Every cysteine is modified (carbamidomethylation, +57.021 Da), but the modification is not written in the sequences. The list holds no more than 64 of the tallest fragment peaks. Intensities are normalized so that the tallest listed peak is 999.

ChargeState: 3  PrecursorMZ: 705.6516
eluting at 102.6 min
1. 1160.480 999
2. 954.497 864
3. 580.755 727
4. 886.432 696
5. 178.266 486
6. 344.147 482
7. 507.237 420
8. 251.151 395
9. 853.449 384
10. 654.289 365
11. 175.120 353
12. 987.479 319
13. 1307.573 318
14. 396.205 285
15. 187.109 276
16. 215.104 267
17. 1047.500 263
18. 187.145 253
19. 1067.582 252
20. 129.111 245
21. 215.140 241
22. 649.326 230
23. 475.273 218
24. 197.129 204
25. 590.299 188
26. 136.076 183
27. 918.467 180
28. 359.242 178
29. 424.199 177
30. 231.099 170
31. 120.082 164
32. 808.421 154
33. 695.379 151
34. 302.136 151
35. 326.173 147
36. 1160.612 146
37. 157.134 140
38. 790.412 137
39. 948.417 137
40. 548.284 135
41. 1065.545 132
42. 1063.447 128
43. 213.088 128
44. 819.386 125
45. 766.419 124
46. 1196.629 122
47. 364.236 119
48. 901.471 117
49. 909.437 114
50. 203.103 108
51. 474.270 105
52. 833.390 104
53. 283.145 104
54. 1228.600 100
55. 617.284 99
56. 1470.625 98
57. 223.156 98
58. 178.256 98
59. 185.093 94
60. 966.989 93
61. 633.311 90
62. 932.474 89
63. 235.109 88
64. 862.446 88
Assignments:
ion	m/z
imm(F)	120.082
imm(Y)	136.076
y1	175.120
a2	187.145
b2-H2O	197.129
b2	215.140
internal-TEA	302.136
b3-H2O	326.173
y10++	580.755
y5	633.311
y11++	654.289
y7	833.390
y8	948.417
y9	1063.447
y11	1307.573
y12	1470.625
Interpretation: ITETEAYFPDDEASHSFR
Confidence: 99%
Competing matches: none
Elemental formula: C93H131N23O34 | Monoisotopic mass: 2113.9229 Da | Precursor error: +4.8 ppm | Intensity explained: 25% | Protein: Putative 3-methyladenine DNA glycosylase (RHE_CH03355, Q2K4W8) | Organism: Rhizobium etli
Probable co-eluting peptide: LHLDISDEELAR, 2+, precursor 705.87. Ions: b2 251.151, y3 359.242, b3 364.236, y7 819.386, y8 932.474, y9 1047.500

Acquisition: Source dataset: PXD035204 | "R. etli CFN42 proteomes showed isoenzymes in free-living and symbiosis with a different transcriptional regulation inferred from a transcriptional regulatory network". The sample under study is from Rhizobium etli CFN 42. The protein sample was treated with trypsin for digestion. Acquisition: HCD on LTQ.